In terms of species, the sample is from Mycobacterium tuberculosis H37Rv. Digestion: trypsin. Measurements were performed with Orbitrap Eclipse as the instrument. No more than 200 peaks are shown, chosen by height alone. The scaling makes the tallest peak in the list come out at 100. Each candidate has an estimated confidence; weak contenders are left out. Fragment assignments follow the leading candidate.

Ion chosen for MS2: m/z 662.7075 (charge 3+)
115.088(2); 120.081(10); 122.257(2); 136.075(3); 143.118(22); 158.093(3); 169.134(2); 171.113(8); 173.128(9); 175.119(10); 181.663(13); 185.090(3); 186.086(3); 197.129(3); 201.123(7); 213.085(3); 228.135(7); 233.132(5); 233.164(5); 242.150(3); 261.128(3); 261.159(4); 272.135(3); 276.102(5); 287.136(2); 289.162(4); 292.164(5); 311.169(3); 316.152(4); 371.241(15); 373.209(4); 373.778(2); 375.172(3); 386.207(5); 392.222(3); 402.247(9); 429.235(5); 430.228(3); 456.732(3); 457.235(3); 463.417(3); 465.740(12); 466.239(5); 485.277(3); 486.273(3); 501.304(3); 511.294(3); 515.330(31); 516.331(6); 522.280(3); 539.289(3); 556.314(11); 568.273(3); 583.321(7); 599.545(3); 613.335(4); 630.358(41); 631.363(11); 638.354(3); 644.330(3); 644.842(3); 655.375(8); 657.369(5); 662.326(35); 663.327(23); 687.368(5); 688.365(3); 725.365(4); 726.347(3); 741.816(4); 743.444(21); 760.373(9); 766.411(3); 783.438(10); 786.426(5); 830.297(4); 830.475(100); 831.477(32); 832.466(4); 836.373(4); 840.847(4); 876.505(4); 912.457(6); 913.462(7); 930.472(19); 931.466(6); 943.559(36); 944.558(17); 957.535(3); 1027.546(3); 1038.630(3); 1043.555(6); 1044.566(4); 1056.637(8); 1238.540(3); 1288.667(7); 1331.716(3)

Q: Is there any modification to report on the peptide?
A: Yes, this peptide has oxidation on M9.

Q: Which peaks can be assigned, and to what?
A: y1 +R (175.119); y2 +N (289.162); y3 +L (402.247); y4 +L (515.330); y5 +D (630.358); y6 +I (743.444); y7 +S (830.475); y8 +L (943.559); y9 +I (1056.637); b2 +AV (171.113); b3 +G (228.135); b6 +TNL (556.314); b7 +V (655.375); b8 +Q (783.438); b9 +M[Oxidation] (930.472); b10 +I (1043.555); y1-NH3 (158.093); y2-NH3 (272.135); y5-NH3 (613.335); y9-H2O (1038.630); y11-H2O 2+ (657.369); b4-H2O (311.169); b6-NH3 (539.289); b7-NH3 (638.354); b8-NH3 (766.411); b9-H2O (912.457); a2 (143.118); internal LS-CO (173.128); internal LS (201.123); internal M[Oxidation]I-CO (233.132); internal M[Oxidation]I (261.128); internal QM[Oxidation] (276.102); internal SID (316.152); internal VQM[Oxidation] (375.172); internal GTNL (386.207); internal LSID (429.235); y4 13C (516.331); y5 13C (631.363); y7 13C (831.477); b9-H2O 13C (913.462); y8 13C (944.558); b10 13C (1044.566)

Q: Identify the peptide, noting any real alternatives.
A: AVGTNLVQM[Oxidation]ILSIDLLNR
Estimated confidence: near certain, 99%

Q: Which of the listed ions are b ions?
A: b2, b3, b6, b7, b8, b9 and b10.